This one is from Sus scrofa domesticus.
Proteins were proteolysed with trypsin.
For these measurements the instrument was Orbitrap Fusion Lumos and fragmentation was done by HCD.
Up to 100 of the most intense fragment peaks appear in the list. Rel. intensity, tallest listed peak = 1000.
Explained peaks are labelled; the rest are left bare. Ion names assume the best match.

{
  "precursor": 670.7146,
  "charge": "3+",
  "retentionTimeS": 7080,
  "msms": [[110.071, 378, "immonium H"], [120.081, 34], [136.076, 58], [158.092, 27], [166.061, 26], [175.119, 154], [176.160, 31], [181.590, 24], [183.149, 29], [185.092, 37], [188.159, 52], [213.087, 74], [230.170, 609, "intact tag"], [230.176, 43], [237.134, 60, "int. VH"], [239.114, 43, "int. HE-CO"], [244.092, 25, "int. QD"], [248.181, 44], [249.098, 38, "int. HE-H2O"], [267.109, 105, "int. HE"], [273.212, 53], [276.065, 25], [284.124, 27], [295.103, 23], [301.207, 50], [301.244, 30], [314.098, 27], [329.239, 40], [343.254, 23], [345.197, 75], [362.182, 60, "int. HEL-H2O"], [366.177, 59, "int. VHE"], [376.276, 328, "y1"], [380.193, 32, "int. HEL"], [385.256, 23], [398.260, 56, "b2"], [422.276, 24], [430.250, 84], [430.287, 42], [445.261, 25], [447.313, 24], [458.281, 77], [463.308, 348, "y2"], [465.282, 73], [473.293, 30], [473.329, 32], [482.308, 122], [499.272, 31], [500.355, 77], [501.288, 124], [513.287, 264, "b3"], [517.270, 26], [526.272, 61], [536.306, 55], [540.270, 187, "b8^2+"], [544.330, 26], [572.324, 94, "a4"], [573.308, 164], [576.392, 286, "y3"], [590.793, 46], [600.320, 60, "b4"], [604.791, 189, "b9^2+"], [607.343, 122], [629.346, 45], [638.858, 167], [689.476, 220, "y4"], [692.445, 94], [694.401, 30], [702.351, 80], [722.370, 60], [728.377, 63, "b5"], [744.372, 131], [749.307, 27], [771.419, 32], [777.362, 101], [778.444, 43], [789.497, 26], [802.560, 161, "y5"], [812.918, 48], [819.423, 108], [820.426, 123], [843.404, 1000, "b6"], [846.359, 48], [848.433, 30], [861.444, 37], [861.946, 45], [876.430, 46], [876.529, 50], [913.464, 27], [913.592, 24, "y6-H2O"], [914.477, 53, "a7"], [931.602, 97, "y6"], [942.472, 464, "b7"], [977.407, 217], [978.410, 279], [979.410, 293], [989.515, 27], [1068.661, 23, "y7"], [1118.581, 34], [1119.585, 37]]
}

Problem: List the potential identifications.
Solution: [TMT6plex]-PADSQDVHELLLSK[TMT6plex]
Estimated probability: 99%

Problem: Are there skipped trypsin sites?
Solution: There are none.

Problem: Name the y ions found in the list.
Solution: y1, y2, y3, y4, y5, y6 and y7.

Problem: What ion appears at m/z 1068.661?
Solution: It is y7 at m/z 1068.661: the last 7 residues (HELLLSK), charge 1+.

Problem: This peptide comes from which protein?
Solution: Structural maintenance of chromosomes flexible hinge domain-containing protein 1 (SMCHD1, I3L5I4), residues 253 to 266 (shared; other genes: 5).